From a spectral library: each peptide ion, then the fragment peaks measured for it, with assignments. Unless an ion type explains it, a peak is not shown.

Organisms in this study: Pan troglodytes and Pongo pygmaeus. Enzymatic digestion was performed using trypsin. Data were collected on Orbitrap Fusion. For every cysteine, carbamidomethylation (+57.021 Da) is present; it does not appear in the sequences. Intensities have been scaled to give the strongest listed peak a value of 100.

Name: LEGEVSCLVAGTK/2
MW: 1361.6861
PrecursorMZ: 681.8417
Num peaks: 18
102.054 7 imm(E)
147.111 8 y1
187.073 11 int EG
215.140 72 a2
243.134 36 b2
300.151 8 b3
305.182 18 y3
316.114 9 int EGE
376.215 21 y4
475.290 16 y5
588.378 9 y6
748.396 16 y7
835.437 70 y8
934.514 35 y9
1063.561 9 y10
1102.564 14 y11-18
1120.576 100 y11
1249.626 12 y12
Chance of being right: 0.99

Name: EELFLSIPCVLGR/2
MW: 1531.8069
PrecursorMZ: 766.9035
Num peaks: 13
120.078 13 imm(F)
241.080 11 b2-18
259.091 47 b2
354.167 20 b3-18
372.178 35 b3
470.237 7 int IPCV
519.241 11 b4
701.343 16 b6-18
701.372 100 y6
814.459 20 y7
901.485 59 y8
1014.561 34 y9
1161.621 15 y10
Chance of being right: 0.99

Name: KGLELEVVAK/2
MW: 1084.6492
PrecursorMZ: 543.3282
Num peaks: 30
101.108 1 a1
129.103 19 y1-18
130.086 3 y1-17
147.111 16 y1
200.139 1 y2-18
201.123 2 y2-17
218.149 15 y2
299.209 1 b3
317.220 3 y3
416.287 3 y4
428.253 2 b4
534.325 2 p-18^2
541.339 2 b5
641.380 2 y6-17
653.359 2 b6-17
658.411 4 y6
670.369 5 b6
741.445 2 a7
751.426 2 b7-18
752.407 2 b7-17
769.443 15 b7
770.424 2 y7-17
787.451 5 y7
840.518 2 a8
851.491 2 b8-17
868.505 9 b8
900.539 6 y8
939.539 5 b9
957.555 24 y9
1085.651 100 p
Chance of being right: 0.99